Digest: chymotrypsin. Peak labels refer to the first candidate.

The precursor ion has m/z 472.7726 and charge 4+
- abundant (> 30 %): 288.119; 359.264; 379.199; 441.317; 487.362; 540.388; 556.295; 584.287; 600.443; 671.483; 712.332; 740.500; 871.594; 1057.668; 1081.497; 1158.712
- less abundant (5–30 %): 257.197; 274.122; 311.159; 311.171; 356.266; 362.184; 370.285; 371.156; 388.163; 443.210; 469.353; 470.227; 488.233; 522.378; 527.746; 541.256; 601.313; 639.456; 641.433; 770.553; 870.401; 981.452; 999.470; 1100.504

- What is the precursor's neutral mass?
  1887.061 Da, found by subtracting 1.00728 from the m/z and multiplying the difference by 4.

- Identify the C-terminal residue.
  The residue is leucine or isoleucine (L/I).

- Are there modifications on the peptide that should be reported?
  Yes, the following: carbamidomethylation on C4.

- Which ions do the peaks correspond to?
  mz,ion
359.264,y3 +KVL
487.362,y4 +K
600.443,y5 +I
671.483,y6 +A
770.553,y7 +V
871.594,y8 +T
1057.668,y10 +GE
1158.712,y11 +T
488.233,b4
601.313,b5 +L
469.353,y4-H2O
311.171,b3-NH3
470.227,b4-H2O
584.287,b5-NH3
870.401,b8-H2O
999.470,b9-H2O
1100.504,b10-H2O
257.197,int(KK)
274.122,int(C(+57.02)L)
288.119,int(ETG)
356.266,int(KKV)
370.285,int(IKK)
441.317,int(AIKK)

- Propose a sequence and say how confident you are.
  * QAKC(+57.02)LETGETVAIKKVL (secure)